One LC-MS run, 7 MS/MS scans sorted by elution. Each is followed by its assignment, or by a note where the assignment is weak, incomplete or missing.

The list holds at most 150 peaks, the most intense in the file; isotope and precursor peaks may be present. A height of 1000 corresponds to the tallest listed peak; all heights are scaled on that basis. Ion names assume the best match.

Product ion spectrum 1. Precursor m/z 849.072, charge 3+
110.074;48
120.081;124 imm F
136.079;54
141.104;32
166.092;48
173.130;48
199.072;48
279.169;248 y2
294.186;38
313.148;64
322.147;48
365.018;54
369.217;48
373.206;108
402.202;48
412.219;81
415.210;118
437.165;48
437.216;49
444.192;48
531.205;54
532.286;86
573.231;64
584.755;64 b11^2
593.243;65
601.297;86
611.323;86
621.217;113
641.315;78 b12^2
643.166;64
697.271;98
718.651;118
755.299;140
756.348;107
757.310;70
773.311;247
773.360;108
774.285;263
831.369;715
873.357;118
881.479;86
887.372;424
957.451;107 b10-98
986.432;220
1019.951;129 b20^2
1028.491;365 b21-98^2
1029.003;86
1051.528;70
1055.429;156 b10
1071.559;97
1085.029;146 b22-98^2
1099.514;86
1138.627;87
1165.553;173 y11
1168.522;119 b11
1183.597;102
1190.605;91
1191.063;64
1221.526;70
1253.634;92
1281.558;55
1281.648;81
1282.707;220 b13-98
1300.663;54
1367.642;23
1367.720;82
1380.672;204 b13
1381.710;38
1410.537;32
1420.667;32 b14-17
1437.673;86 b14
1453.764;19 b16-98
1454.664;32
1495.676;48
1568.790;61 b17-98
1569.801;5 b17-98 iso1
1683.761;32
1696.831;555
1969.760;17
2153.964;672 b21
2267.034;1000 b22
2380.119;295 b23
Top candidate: RGVSMGAT(ph)TNILVGGGDKDEDIIF
Probability correct: 0.40
Close rivals: RGVS(ph)MGATTNILVGGGDKDEDIIF (0.30); RGVSMGATT(ph)NILVGGGDKDEDIIF (0.15)

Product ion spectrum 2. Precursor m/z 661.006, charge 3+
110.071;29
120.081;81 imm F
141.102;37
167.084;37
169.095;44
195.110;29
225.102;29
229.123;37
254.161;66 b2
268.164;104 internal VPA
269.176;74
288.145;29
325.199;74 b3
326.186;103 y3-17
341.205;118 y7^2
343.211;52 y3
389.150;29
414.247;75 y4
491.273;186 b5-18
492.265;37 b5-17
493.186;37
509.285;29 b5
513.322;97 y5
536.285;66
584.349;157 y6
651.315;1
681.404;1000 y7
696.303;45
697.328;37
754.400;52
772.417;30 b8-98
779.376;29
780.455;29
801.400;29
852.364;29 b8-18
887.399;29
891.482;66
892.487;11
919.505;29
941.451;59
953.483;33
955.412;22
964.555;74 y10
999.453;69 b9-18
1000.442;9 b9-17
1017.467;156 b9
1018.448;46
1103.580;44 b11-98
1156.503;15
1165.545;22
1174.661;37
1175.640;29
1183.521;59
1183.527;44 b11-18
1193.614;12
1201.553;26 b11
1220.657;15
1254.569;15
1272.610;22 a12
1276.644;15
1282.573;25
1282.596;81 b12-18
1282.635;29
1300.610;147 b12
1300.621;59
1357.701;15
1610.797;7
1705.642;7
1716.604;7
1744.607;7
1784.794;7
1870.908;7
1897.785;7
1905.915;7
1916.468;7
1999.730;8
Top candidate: RPAPSPPS(ph)FPSVPAVAPAR
Probability correct: 0.55
Close rivals: RPAPS(ph)PPSFPSVPAVAPAR (0.45)

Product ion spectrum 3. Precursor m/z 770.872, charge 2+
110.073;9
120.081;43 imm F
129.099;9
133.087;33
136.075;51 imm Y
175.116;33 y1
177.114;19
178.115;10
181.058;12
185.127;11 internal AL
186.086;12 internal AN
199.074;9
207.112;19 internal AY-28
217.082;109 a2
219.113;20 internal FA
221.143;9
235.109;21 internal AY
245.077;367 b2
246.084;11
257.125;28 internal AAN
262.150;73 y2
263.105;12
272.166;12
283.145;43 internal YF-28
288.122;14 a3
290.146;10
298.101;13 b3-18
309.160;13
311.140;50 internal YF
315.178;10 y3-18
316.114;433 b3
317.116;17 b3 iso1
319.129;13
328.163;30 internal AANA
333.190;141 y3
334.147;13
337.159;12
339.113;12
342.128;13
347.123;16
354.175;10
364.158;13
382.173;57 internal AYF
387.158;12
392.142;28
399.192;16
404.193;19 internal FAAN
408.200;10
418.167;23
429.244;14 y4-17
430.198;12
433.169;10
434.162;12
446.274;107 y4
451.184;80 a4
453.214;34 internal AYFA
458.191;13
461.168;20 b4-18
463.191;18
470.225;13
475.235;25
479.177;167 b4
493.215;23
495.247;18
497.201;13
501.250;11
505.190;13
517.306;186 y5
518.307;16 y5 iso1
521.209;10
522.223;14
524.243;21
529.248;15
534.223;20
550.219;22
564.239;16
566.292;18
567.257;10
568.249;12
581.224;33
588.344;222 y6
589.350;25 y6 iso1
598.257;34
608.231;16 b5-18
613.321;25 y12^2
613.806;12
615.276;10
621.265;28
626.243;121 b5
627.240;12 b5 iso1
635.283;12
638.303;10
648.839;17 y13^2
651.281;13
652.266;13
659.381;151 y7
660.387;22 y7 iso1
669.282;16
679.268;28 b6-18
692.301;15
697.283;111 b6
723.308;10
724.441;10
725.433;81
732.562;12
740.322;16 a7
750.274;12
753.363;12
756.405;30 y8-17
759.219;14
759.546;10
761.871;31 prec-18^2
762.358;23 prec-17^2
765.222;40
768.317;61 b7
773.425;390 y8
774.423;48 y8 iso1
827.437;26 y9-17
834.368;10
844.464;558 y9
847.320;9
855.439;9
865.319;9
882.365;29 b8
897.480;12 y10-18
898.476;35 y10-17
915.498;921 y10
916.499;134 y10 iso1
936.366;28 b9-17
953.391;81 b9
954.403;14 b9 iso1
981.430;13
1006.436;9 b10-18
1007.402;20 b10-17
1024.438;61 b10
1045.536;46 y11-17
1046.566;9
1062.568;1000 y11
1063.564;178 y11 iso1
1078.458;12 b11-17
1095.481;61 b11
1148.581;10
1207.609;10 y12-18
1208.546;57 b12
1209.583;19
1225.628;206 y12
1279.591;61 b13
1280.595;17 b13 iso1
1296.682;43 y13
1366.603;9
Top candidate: DEAYFAANAAALASR
Probability correct: 0.99
Modified residues: none | Monoisotopic mass: 1539.7318 Da

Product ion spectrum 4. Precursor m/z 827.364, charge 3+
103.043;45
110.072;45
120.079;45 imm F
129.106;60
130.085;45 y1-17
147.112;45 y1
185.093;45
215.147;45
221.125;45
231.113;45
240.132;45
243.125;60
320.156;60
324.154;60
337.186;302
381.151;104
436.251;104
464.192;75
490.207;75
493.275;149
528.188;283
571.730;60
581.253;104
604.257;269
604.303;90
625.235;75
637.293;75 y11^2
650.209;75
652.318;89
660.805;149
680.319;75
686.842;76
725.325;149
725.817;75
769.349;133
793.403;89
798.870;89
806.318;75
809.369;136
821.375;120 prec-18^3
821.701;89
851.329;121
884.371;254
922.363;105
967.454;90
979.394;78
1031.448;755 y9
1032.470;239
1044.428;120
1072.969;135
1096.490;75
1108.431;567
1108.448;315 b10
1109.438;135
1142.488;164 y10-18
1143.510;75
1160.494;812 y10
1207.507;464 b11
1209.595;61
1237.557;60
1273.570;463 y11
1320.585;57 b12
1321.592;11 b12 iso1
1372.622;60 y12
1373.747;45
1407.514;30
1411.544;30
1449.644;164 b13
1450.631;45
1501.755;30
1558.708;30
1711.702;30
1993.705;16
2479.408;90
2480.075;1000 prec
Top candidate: TNYEVSDPDSVLEGDLDGFIS(ph)K
Probability correct: 0.60
Close rivals: none of these (0.40)

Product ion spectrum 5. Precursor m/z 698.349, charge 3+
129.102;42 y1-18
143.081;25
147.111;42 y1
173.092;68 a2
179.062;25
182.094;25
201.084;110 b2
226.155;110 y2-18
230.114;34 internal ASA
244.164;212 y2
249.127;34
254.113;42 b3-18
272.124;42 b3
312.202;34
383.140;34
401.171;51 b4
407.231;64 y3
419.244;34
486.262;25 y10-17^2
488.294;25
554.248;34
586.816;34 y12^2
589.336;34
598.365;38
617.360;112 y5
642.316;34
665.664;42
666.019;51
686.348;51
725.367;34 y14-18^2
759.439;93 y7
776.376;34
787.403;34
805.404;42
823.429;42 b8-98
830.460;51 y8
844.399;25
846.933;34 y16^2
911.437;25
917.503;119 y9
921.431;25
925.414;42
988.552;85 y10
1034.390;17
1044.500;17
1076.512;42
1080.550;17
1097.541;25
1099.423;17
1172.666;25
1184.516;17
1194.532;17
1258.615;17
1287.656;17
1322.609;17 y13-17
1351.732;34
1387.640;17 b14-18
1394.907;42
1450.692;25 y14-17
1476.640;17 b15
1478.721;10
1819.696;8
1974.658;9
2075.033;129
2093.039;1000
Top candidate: EAAEPKKS(ph)PSASAAAPLYPK
Probability correct: 0.98
Modified residues: phosphorylation on S8 | Monoisotopic mass: 2092.0242 Da

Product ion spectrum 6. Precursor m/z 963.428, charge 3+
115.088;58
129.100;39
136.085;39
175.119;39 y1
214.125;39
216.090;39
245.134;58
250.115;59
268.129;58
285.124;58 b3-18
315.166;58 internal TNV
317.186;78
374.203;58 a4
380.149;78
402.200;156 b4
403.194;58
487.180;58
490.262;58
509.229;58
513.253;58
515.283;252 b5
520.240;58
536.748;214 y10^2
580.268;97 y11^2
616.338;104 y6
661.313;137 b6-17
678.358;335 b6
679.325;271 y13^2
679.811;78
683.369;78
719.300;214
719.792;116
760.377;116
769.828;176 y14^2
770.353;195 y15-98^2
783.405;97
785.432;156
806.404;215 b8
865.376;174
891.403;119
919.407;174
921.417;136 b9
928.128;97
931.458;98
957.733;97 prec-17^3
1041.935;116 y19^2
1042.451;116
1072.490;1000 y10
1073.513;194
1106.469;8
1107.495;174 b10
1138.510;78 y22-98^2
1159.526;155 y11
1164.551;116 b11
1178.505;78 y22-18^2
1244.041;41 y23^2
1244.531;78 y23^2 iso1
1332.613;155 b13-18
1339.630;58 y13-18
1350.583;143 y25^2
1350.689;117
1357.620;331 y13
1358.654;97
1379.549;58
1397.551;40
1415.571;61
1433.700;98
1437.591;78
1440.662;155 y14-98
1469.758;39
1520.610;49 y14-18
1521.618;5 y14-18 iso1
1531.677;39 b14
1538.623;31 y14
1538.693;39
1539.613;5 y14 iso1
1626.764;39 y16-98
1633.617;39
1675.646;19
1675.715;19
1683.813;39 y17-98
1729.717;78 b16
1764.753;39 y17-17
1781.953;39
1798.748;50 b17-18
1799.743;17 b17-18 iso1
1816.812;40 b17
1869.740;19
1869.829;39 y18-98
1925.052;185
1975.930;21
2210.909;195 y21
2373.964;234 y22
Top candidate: STNVLYGADWGSVT(ph)PTSPEDDAEVAAR
Probability correct: 0.80
Close rivals: STNVLYGADWGSVTPT(ph)SPEDDAEVAAR (0.10)

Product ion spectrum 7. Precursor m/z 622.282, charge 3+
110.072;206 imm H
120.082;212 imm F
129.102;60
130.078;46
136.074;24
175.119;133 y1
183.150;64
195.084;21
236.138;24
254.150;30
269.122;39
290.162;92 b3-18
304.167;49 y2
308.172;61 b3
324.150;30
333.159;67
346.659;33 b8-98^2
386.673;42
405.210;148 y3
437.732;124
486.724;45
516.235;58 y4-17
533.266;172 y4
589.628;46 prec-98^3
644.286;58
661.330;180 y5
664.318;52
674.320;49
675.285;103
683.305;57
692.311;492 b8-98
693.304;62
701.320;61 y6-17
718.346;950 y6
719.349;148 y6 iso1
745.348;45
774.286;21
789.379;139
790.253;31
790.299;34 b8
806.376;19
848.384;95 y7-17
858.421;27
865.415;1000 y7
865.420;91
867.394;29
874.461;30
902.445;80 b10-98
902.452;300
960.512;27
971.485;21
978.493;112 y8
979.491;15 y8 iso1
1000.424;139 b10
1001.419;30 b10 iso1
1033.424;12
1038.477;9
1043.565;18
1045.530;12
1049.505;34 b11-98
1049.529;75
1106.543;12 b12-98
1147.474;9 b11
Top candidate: GLHSNGS(ph)GPIFGQQTER
Probability correct: 0.75
Close rivals: GLHS(ph)NGSGPIFGQQTER (0.25)

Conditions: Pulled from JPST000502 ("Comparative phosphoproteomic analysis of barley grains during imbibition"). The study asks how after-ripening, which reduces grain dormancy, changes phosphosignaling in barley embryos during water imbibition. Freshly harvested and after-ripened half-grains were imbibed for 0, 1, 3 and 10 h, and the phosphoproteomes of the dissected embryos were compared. Embryos from imbibed half-grains were extracted in 8 M urea, digested with Lys-C and trypsin, and SDB-XC desalted. Phosphopeptides were enriched by HAMMOC titania tips and analysed by LC-MS/MS on a TripleTOF 5600. The sample was digested using trypsin. Data acquired on TripleTOF 5600.